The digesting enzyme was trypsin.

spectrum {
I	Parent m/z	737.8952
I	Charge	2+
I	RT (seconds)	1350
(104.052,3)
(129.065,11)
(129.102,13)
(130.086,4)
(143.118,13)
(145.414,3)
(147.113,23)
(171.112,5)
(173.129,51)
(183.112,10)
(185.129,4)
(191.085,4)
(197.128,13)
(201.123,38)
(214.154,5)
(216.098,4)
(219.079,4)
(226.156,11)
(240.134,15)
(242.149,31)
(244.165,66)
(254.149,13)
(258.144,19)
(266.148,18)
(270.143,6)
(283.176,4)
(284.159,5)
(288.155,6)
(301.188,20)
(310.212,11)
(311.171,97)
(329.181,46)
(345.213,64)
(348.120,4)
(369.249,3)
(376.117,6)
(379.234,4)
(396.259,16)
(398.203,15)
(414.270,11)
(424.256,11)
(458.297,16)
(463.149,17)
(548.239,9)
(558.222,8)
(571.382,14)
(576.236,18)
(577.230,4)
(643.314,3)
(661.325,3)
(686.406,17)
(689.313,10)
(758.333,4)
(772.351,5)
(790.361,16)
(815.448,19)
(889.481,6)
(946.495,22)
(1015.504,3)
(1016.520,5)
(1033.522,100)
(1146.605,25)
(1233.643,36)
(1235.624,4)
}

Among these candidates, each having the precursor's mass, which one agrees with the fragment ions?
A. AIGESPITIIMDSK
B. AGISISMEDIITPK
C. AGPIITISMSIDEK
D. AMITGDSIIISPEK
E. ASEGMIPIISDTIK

B, peptide AGISISMEDIITPK. Per candidate, the matched b and y ions number 4 for A, 14 for B, 2 for C, 2 for D and 1 for E.

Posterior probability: 0.99
What each peak is: 147.113 y1 +K; 244.165 y2 +P; 345.213 y3 +T; 458.297 y4 +I; 571.382 y5 +I; 686.406 y6 +D; 815.448 y7 +E; 946.495 y8 +M; 1033.522 y9 +S; 1146.605 y10 +I; 1233.643 y11 +S; 129.065 b2 +AG; 242.149 b3 +I; 329.181 b4 +S; 129.102 y1-18; 130.086 y1-17; 226.156 y2-18; 1015.504 y9-18; 311.171 b4-18; 424.256 b5-18; 214.154 a3; 301.188 a4; 143.118 int GI-28; 171.112 int GI; 173.129 int IS-28; 183.112 int IS-18; 191.085 int SM-28; 201.123 int IS; 219.079 int SM; 240.134 int GIS-18; 258.144 int GIS; 270.143 int SIS-18; 288.155 int SIS; 348.120 int SME; 376.117 int MED; 463.149 int SMED; 104.052 immonium M